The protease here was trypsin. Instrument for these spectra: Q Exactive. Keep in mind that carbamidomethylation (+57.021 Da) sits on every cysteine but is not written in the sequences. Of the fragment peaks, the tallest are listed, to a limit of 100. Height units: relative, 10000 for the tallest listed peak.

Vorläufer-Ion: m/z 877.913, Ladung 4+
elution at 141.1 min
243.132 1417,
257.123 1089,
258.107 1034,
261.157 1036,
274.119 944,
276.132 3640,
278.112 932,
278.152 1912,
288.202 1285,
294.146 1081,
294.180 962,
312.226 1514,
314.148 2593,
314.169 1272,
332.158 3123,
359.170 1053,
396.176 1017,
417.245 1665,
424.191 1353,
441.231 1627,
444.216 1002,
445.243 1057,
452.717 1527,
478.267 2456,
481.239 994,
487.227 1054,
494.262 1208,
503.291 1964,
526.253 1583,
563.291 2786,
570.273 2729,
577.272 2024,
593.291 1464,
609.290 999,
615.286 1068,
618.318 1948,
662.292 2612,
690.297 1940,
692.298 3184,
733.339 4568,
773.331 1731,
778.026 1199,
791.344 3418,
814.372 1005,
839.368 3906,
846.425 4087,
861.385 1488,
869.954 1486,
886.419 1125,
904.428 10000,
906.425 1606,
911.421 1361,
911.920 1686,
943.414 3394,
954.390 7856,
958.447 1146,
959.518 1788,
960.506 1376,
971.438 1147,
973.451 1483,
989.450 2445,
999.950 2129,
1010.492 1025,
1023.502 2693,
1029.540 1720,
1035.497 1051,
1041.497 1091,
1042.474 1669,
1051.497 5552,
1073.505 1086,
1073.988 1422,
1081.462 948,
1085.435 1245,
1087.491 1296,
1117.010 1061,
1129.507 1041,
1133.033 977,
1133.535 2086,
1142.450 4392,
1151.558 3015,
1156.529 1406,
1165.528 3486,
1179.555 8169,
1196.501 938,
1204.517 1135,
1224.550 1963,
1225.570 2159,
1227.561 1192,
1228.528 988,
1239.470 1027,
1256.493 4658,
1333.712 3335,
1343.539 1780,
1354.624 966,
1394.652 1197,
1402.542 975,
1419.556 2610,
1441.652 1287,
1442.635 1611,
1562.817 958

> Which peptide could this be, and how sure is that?
FRCPETLFQPSFIGM(+15.99)ESAGIHETTYN(+0.98)SIMK
Assignment confidence: near certain

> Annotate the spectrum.
  278.152 y2
  314.148 int. PSF-H2O
  332.158 int. PSF
  396.176 b6++
  441.231 int. PETL
  445.243 int. PSFI
  452.717 b7++
  478.267 y4
  481.239 int. IHET
  526.253 b8++
  593.291 y5
  690.297 b5
  773.331 b6-H2O
  791.344 b6
  886.419 b7-H2O
  904.428 b7
  943.414 y17++
  958.447 y8
  999.950 y18++
  1023.502 a8
  1051.497 b8
  1087.491 y9
  1117.010 y20++
  1133.535 y21-CH4SO++
  1151.558 a9
  1156.529 y21-H2O++
  1165.528 y21++
  1179.555 b9
  1224.550 y10
  1394.652 y12